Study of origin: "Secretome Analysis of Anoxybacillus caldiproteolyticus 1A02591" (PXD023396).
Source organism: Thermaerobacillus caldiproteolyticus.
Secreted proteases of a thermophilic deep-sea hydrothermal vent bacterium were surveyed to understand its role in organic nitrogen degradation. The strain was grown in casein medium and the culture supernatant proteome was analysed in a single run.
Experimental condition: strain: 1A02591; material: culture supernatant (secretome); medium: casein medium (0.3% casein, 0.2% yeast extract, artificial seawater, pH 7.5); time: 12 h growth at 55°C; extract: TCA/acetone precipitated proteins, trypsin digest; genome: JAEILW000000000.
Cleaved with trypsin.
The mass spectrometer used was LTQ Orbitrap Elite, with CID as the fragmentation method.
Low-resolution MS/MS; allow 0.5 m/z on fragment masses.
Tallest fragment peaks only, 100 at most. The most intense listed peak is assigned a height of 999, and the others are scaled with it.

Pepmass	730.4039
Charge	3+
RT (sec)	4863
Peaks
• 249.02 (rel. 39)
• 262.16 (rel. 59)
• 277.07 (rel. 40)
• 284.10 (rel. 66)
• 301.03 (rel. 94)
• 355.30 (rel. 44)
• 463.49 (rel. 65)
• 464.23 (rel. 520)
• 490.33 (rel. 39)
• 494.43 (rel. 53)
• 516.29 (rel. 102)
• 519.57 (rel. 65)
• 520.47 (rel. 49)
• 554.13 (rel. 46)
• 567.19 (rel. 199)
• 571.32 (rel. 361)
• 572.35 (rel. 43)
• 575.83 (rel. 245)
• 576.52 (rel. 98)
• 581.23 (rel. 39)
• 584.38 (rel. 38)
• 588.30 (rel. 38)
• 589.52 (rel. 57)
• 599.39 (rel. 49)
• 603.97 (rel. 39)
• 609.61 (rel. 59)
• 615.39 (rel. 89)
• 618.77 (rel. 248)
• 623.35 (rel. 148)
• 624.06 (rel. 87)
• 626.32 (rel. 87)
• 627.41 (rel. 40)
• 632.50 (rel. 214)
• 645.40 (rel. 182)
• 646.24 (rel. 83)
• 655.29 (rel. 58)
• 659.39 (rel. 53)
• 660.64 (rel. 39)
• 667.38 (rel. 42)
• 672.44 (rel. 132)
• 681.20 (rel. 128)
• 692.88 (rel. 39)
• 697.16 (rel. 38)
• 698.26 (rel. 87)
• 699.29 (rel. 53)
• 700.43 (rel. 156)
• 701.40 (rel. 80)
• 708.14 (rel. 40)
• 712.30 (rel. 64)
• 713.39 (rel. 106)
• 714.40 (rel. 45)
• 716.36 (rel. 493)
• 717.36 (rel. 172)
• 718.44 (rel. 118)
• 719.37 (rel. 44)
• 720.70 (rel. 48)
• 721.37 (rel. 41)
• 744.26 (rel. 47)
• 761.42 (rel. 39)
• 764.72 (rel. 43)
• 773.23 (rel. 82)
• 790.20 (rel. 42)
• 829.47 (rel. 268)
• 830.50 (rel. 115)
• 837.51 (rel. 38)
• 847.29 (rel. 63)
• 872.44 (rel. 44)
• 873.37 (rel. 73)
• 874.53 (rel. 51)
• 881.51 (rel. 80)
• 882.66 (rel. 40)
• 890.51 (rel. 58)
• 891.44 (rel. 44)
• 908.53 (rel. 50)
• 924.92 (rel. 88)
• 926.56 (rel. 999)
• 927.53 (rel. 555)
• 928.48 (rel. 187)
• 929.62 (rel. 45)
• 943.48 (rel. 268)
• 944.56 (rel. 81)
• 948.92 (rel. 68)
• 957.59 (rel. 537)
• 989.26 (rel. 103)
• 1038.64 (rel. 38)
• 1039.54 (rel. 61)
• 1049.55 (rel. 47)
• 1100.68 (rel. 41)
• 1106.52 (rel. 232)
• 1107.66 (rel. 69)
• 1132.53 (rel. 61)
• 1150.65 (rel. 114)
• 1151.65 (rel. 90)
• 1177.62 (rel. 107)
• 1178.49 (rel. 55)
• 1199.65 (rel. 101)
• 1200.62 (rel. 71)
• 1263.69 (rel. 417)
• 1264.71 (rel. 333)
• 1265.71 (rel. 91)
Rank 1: LYGYDRLPATLPIAESKPGK
ID confidence: confident
Not ruled out: none close
Mods: none | Theoretical neutral mass: 2188.1892 Da | Precursor mass error: +0.3 ppm | Intensity explained: 50% | Backbone bonds with an ion: 9 of 19 | From protein: Phenylalanine--tRNA ligase beta subunit (pheT, A0A7V9Z493) | Protein positions: 476-495
Peak annotations: [(464.23, "y9^2+"), (516.29, "y5"), (571.32, "y11^2+"), (575.83, "b10^2+"), (623.35, "b11-H2O^2+"), (632.50, "b11^2+"), (645.40, "y6"), (646.24, "y6 M+1"), (681.20, "b12^2+"), (716.36, "y7"), (717.36, "y7 M+1"), (773.23, "b14^2+"), (829.47, "y8"), (830.50, "y8 M+1"), (837.51, "b15^2+"), (881.51, "b7"), (882.66, "b7 M+1"), (908.53, "y9-H2O"), (926.56, "y9"), (927.53, "y9 M+1"), (1038.64, "y19^2+"), (1039.54, "y10"), (1049.55, "b9"), (1150.65, "b10"), (1151.65, "b10 M+1"), (1263.69, "b11"), (1264.71, "b11 M+1")]